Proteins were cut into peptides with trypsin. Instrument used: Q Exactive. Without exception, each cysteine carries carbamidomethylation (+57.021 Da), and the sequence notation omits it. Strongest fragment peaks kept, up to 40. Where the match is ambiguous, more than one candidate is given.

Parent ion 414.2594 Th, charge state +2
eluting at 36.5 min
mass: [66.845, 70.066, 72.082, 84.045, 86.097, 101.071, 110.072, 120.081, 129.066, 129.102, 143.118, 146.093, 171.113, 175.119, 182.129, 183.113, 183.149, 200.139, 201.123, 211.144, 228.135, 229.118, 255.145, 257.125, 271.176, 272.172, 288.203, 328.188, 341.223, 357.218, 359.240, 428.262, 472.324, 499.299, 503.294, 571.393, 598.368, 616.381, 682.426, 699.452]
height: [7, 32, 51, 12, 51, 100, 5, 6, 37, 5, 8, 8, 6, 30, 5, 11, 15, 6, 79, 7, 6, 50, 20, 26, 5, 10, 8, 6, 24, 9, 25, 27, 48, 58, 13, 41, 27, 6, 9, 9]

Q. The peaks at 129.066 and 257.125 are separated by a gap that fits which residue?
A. The gap amounts to 128.059; the matching residue is glutamine (Q) at residue mass 128.059.

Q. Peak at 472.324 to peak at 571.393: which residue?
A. The residue mass of valine (V) is 99.068, which matches the gap of 99.069.

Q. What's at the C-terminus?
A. Arginine (R)

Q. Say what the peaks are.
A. 101.071 is a2 | 72.082 is imm. V | 86.097 is imm. L/I | 472.324 is y4 | 571.393 is y5 | 129.066 is b2 | 175.119 is y1 | 257.125 is b3 | 359.240 is y3 | 84.045 is imm. Q-17 | 699.452 is y6 | 682.426 is y6-17 | 288.203 is y2 | 200.139 is internal-QV-28 | 228.135 is internal-QV | 271.176 is y2-17

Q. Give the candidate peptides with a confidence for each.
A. GAQVLALR
Conf.: confident
Likely interfering peptide: DLVAGVPR [z=2] - 229.118 is b2 | 272.172 is y2 | 328.188 is b3 | 428.262 is y4 | 499.299 is y5 | 598.368 is y6